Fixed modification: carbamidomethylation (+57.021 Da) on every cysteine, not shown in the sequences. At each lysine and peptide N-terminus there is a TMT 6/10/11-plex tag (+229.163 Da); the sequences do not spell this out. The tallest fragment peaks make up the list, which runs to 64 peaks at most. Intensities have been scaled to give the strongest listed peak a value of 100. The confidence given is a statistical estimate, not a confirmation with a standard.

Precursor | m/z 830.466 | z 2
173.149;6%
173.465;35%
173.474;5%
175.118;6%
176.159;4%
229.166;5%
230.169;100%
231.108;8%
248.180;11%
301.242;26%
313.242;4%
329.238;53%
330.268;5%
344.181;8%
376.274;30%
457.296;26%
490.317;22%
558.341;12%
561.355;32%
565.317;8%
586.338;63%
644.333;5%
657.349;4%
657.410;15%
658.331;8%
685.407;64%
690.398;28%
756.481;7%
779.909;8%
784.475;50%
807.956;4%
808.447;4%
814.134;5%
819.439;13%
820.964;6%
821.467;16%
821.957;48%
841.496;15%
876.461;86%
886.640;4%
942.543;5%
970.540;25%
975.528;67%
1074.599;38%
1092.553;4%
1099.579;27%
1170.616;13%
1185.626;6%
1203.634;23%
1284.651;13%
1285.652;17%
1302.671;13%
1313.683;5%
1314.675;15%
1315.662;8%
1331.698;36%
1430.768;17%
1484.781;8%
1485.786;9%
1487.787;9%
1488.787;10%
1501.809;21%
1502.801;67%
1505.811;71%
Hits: {"VQEVVGEEANK": 0.99}
Molecular formula: C66[13C]8H124N16[15N]2O24
Explained intensity: 72%
Backbone bonds with an ion: 10 of 10
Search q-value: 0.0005
Measured neutral mass: 1658.917 Da
Order not fixed by the main ion series: none
Assignments: 230.17 is tag ion, 876.46 is y6, 975.53 is y7, 685.41 is b4, 586.34 is b3, 329.24 is b1, 784.48 is b5, 821.96 is precursor-NH3++, 1074.60 is y8, 1331.70 is y10, 561.36 is y3, 376.27 is y1, 690.40 is y4, 1099.58 is b8, 457.30 is b2, 301.24 is a1, 970.54 is b7, 1203.63 is y9, 490.32 is y2, 1285.65 is b10 isotope, 821.47 is precursor-H2O++, 1314.68 is y10-NH3, 657.41 is a4, 841.50 is b6, 1284.65 is b10, 819.44 is y5, 1170.62 is b9, 558.34 is a3, 756.48 is a5, 1185.63 is y9-H2O, 942.54 is a7, 1313.68 is y10-H2O, 657.35 is y10-H2O++

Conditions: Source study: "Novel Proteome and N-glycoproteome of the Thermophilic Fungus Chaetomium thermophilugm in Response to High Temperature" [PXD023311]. The sample was prepared from Thermochaetoides thermophila. Sample conditions: strain: CGMCC 3.17990; material: mycelium; medium: CCM medium; time: 3 days growth; temperature: 30, 50 and 55 °C mixed in one TMT set; fraction: 5. Protease: trypsin. Mass spectrometer Q Exactive Plus, fragmentation HCD.